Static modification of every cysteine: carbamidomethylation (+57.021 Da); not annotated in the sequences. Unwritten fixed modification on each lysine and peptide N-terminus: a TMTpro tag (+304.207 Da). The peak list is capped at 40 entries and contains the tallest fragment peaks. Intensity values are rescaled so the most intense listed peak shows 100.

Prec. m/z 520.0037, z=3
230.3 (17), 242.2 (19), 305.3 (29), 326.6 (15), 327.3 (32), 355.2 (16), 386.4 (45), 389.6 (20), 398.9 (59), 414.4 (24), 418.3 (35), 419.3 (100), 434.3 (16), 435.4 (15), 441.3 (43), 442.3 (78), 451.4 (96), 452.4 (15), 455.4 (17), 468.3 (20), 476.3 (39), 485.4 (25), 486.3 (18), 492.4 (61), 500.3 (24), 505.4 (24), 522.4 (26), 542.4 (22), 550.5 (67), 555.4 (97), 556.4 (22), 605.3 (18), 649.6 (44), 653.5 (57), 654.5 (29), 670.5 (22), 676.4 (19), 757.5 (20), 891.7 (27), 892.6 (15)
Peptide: HIPSGIVVK [99%]
Calculated monoisotopic mass: 1556.9899 Da | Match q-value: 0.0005 | Neutral mass: 1556.989 Da
Identified fragments:
mz,ion
398.9,b5 2+
414.4,a1
434.3,y1-NH3
442.3,b1
451.4,y1
452.4,y1 isotope
455.4,b6 2+
550.5,y2
555.4,b2
556.4,b2 isotope
649.6,y3

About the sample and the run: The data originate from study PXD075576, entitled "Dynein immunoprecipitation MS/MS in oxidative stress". Sample organism: Homo sapiens. The digestion used trypsin. Fragmentation was carried out by HCD, with Orbitrap Eclipse as the instrument. Fragment tolerance: 0.5 m/z.